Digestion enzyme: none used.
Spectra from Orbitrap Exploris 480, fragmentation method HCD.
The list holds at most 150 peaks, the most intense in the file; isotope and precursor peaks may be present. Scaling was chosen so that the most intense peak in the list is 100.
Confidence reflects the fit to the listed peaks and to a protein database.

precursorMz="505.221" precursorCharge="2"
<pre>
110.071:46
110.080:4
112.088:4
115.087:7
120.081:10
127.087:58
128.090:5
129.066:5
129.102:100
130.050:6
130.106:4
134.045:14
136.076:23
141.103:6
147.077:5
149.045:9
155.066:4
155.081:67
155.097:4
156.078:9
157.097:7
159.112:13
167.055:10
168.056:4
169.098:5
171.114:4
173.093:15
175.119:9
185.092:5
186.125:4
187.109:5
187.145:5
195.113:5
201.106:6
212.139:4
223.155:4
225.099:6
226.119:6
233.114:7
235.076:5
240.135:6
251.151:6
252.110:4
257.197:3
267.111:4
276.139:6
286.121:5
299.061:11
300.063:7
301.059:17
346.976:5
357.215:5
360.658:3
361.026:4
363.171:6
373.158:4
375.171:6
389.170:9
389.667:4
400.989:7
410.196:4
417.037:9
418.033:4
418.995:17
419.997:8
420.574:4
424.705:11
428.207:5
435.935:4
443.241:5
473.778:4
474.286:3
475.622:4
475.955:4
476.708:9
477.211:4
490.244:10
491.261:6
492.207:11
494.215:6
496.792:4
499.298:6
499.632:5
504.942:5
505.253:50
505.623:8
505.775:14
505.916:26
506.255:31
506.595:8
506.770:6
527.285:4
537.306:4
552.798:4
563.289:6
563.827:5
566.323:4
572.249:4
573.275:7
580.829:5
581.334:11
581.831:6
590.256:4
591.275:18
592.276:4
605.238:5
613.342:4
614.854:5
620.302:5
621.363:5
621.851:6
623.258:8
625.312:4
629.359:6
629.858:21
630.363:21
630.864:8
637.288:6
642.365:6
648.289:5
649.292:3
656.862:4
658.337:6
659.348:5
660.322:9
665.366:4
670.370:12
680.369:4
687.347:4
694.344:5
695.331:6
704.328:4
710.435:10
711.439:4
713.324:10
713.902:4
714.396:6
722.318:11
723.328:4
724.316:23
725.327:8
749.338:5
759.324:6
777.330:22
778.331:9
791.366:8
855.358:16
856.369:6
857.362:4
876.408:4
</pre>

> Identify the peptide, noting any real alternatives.
GPMSM[+15.9949]KEVD
P(correct): 99%

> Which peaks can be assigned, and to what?
134.045 (y1); 233.114 (y2); 490.244 (y4); 637.288 (y5); 724.316 (y6); 855.358 (y7); 476.708 (y8++); 155.081 (b2); 286.121 (b3); 373.158 (b4); 648.289 (b6); 777.330 (b7); 389.170 (b7++); 876.408 (b8); 660.322 (y6-CH4SO); 791.366 (y7-CH4SO); 759.324 (b7-H2O); 127.087 (a2); 749.338 (a7); 357.215 (internal KEV); 363.171 (internal SM[+15.9949]K); 128.090 (a2 iso1); 477.211 (y8++ iso1); 649.292 (b6 iso1); 778.331 (b7 iso1)

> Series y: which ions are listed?
y1, y2, y4, y5, y6, y7 and y8.

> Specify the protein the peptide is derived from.
Tubulin beta-6 chain (TUBB6, Q9BUF5, Homo sapiens), residues 319 to 327.